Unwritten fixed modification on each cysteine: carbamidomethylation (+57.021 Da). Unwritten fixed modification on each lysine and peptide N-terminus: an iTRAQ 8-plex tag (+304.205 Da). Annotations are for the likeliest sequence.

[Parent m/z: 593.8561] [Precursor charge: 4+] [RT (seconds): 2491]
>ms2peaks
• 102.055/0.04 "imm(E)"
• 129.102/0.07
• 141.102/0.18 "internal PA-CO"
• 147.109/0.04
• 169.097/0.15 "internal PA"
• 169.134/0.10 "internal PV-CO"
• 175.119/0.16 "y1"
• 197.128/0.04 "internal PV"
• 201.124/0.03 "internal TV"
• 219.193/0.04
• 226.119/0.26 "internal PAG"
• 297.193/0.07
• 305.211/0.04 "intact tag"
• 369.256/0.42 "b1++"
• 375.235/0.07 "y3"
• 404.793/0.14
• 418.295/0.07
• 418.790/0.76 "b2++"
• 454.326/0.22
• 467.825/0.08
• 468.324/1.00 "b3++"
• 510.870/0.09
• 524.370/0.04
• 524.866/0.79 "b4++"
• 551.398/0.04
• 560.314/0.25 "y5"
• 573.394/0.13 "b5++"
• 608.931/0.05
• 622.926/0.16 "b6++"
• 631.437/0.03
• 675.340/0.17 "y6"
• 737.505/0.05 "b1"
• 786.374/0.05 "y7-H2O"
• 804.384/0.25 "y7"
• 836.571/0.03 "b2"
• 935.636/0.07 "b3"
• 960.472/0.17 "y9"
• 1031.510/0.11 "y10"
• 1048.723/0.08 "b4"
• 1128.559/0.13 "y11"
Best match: KVVIPVPAGVEDGQTVR
Confidence in the match: 99%
Other contenders: n/a
Mods: only the fixed ones | Formula: C92[13C]14H182N28[15N]2O30 | Monoisotopic mass: 2371.4049 Da | Error: -4.0 ppm | Intensity explained: 85% | Cleavages seen: 13 of 16

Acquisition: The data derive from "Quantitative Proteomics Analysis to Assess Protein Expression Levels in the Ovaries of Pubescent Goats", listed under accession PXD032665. The sample was prepared from Capra hircus. Sample conditions: strain: Anhui white goat; material: ovary; itraq mix: prepubertal and pubertal ovaries. Digestion enzyme: trypsin. Instrument = Q Exactive HF.